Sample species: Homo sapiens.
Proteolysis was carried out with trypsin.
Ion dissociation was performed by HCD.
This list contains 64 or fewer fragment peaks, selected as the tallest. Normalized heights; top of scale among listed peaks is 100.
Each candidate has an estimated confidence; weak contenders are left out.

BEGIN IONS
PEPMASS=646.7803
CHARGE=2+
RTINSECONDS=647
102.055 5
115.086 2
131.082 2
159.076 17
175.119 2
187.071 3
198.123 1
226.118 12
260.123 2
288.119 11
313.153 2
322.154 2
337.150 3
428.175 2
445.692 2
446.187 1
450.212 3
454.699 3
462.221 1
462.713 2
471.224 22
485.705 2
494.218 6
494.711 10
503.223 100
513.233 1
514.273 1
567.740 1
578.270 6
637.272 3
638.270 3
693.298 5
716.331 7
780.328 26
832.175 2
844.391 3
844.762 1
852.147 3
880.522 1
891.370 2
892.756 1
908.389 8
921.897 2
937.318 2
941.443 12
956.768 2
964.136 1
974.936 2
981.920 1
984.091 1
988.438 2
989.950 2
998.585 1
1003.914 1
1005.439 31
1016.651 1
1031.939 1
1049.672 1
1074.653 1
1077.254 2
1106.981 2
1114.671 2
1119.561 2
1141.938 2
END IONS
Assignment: TGEPQSDQQM[Oxidation]R
Match probability: 0.99
PTMs: oxidation on M10
Chemical formula: C49H81N17O22S
Theoretical neutral mass: 1291.5463 Da
Error: -0.2 ppm
Bonds covered: 9 of 10
From protein: Multidrug and toxin extrusion protein 1 (SLC47A1, Q96FL8)
Taxon: Homo sapiens
Precursor neutral mass: 1291.546 Da
Residues whose order the peaks leave open: T1-G2
Matched peaks:
102.055  immonium E
131.082  a2
159.076  b2
175.119  y1
187.071  int(GE)
198.123  int(PQ-28)
226.118  int(PQ)
260.123  a3
288.119  b3
313.153  int(PQS)
322.154  y2
428.175  int(PQSD)
445.692  y7-18^2
446.187  y7-17^2
450.212  y3
454.699  y7^2
471.224  y8-64^2
494.218  y8-18^2
494.711  y8-17^2
503.223  y8^2
513.233  b5
514.273  y4-64
567.740  y9^2
578.270  y4
638.270  prec-17^2
693.298  y5
716.331  y6-64
780.328  y6
844.391  y7-64
908.389  y7
941.443  y8-64
1005.439  y8